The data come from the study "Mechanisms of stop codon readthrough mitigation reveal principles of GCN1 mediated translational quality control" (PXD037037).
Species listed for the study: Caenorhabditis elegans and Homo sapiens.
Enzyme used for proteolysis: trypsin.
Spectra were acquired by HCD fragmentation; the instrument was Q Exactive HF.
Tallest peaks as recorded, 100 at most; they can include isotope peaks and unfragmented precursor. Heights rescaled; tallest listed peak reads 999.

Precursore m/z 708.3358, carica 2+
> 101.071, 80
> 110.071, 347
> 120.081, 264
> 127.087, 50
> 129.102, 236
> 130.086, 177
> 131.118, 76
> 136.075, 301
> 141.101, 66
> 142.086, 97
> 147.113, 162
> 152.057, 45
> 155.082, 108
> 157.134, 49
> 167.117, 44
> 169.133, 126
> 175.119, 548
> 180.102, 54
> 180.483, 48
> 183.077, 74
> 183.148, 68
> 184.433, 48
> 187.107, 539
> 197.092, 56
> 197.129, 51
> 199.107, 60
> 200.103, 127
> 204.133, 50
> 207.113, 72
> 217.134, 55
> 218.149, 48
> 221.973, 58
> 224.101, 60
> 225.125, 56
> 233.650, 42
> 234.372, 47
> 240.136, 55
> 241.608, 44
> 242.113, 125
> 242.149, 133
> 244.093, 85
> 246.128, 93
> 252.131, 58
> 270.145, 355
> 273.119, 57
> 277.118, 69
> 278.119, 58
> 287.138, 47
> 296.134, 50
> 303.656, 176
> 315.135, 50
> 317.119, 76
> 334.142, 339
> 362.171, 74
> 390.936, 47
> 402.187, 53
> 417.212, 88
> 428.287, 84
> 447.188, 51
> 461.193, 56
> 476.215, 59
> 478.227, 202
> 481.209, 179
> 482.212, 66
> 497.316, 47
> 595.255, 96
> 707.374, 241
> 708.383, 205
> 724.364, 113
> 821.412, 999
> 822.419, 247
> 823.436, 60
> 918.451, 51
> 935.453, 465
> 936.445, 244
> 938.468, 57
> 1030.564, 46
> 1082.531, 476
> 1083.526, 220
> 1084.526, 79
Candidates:
- M[Oxidation]K[Carboxymethyl]FNPFVTSDR (moderate, 75%)
Peak labels:
Imm-F: 120.081
y1+: 175.119
b2-CH4SO+: 270.145
y2-NH3+: 273.119
b2-NH3+: 317.119
b2+: 334.142
b3-CH4SO+: 417.212
y4-NH3+: 461.193
y4+: 478.227
b3+: 481.209
b3+ iso1: 482.212
b4+: 595.255
y6+: 724.364
y7+: 821.412
y7+ iso1: 822.419
y8+: 935.453
y9+: 1082.531
y9+ iso1: 1083.526
y9+ iso2: 1084.526